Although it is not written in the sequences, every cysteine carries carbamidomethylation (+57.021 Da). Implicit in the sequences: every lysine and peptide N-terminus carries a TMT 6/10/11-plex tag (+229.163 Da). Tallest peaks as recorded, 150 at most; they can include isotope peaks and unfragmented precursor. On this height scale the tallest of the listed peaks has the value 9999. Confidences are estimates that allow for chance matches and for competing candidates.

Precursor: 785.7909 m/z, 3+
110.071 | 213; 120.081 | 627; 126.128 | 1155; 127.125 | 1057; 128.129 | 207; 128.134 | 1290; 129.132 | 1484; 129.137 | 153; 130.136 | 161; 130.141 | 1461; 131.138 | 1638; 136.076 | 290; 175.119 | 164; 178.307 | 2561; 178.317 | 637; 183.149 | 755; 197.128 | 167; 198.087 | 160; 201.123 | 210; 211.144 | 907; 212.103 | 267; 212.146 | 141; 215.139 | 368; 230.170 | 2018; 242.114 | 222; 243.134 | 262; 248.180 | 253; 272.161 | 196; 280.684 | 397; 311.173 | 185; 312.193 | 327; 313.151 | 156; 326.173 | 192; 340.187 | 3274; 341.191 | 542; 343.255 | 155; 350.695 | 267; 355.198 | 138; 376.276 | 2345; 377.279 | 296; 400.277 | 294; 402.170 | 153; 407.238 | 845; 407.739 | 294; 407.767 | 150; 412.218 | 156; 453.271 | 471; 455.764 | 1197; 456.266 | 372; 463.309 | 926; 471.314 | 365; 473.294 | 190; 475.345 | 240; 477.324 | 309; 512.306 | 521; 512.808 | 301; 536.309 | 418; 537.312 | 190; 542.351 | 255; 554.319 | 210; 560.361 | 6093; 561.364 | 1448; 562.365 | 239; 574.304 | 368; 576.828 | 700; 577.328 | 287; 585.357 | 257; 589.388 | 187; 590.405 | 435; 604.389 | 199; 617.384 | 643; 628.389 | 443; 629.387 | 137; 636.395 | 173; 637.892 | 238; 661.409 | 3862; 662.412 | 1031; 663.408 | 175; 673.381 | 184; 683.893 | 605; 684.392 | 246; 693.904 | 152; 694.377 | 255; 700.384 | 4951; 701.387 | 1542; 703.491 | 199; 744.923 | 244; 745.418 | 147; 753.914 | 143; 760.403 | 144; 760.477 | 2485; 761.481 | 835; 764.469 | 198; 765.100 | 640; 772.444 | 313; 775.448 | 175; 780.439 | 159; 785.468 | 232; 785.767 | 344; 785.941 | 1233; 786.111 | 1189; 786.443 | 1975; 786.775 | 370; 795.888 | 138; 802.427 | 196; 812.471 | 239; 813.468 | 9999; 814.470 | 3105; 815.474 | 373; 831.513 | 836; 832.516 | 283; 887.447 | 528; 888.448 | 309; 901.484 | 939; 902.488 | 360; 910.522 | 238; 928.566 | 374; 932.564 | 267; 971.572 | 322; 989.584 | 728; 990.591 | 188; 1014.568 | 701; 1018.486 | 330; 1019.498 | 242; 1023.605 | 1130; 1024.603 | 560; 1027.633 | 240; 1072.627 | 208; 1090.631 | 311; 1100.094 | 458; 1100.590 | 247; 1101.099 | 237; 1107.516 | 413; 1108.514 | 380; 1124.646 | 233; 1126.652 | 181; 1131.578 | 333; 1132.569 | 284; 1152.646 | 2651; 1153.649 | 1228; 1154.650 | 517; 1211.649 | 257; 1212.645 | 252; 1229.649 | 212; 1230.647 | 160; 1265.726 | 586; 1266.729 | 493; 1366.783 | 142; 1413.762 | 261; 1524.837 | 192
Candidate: GLANDLPLELTGTAVTPSK
Conf.: 99%
Alternatives: none in contention
Mods: only the fixed ones
Formula: C99[13C]8H181N23[15N]2O33
Calculated mass: 2354.3463 Da
Intensity explained: 68%
Bonds covered: 17 of 18
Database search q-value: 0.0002
Species: Arabidopsis thaliana
Stretches of unproven order: G1-L2
Ion assignments:
* 126.128 = reporter ion
* 127.125 = reporter ion
* 128.129 = reporter ion
* 128.134 = reporter ion
* 129.132 = reporter ion
* 129.137 = reporter ion
* 130.136 = reporter ion
* 130.141 = reporter ion
* 131.138 = reporter ion
* 183.149 = internal-LP-CO
* 197.128 = internal-LT-H2O
* 201.123 = internal-VT
* 211.144 = internal-LP
* 212.146 = internal-LP isotope
* 215.139 = internal-LT
* 230.170 = whole tag
* 243.134 = internal-LE
* 272.161 = internal-LTG
* 280.684 = y3^2
* 326.173 = internal-DLP
* 340.187 = internal-PLE
* 341.191 = internal-PLE isotope
* 376.276 = y1
* 377.279 = y1 isotope
* 400.277 = b2
* 453.271 = internal-LPLE
* 463.309 = y2
* 471.314 = b3
* 542.351 = y3-H2O
* 554.319 = internal-PLELT
* 560.361 = y3
* 561.364 = y3 isotope
* 562.365 = y3 2nd isotope
* 585.357 = b4
* 661.409 = y4
* 662.412 = y4 isotope
* 700.384 = b5
* 701.387 = b5 isotope
* 760.477 = y5
* 761.481 = y5 isotope
* 785.468 = a6
* 813.468 = b6
* 814.470 = b6 isotope
* 815.474 = b6 2nd isotope
* 831.513 = y6
* 832.516 = y6 isotope
* 910.522 = b7
* 932.564 = y7
* 971.572 = y8-H2O
* 989.584 = y8
* 990.591 = y8 isotope
* 1023.605 = b8
* 1024.603 = b8 isotope
* 1072.627 = y9-H2O
* 1090.631 = y9
* 1124.646 = a9
* 1152.646 = b9
* 1153.649 = b9 isotope
* 1154.650 = b9 2nd isotope
* 1265.726 = b10
* 1266.729 = b10 isotope
* 1366.783 = b11
* 1524.837 = b13

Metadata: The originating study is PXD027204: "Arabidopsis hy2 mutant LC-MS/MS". Taxonomy: Arabidopsis thaliana. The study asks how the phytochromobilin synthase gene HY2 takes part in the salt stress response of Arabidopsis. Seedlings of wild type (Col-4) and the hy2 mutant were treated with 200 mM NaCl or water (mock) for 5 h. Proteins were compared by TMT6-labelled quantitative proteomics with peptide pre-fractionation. Sample details: strain: Col-4; material: seedlings; genotype: wild type; medium: half-strength Murashige and Skoog, 1% sucrose, agar; fraction: 5. Proteins were subjected to digestion with trypsin. Spectra from Orbitrap Fusion Lumos, fragmentation method HCD.